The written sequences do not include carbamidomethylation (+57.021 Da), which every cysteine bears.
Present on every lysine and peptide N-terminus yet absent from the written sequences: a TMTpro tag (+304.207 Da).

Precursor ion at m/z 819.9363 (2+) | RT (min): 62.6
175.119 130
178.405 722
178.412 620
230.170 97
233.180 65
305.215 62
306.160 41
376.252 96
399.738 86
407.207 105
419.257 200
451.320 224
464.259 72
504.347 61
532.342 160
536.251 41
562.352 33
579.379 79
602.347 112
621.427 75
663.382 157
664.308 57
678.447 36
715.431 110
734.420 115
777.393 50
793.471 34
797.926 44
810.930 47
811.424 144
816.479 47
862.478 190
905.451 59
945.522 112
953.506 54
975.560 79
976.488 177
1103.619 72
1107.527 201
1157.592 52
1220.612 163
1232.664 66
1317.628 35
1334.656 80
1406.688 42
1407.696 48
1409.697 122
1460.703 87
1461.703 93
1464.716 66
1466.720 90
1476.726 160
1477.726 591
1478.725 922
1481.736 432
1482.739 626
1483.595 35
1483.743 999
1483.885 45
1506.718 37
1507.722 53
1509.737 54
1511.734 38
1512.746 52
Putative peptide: NLMAQLQETMR
Conf.: firm, 99%
PTMs: only the fixed ones
Calculated monoisotopic mass: 1637.8554 Da
Intensity explained: 24%
From protein: GTPase-activating protein and VPS9 domain-containing protein 1 (GAPVD1, Q14C86)
Position in protein: 1176-1186
Marked peaks: 1107.527 (y9), 419.257 (b1), 862.478 (b5), 976.488 (y8), 1220.612 (y10), 532.342 (b2), 663.382 (b3), 811.424 (p-17(2+)), 175.119 (y1), 734.420 (b4), 407.207 (y3), 975.560 (b6), 1103.619 (b7), 1232.664 (b8), 305.215 (whole tag), 504.347 (a2), 905.451 (y7), 664.308 (y5), 777.393 (y6), 810.930 (p-18(2+)), 306.160 (y2), 536.251 (y4)

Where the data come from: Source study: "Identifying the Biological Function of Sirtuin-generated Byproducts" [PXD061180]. The sample derives from Homo sapiens. Sample conditions: strain: HCT116; material: cell lysate; extract: soluble fraction after 48-58 °C heat gradient; multiplexed treatments: water control, O-acetyl-ADP-ribose, ADP-ribose, nicotinamide, NAD, AMP (1 mM each). Digest: trypsin. Instrument: Orbitrap Fusion Lumos; fragmentation: HCD.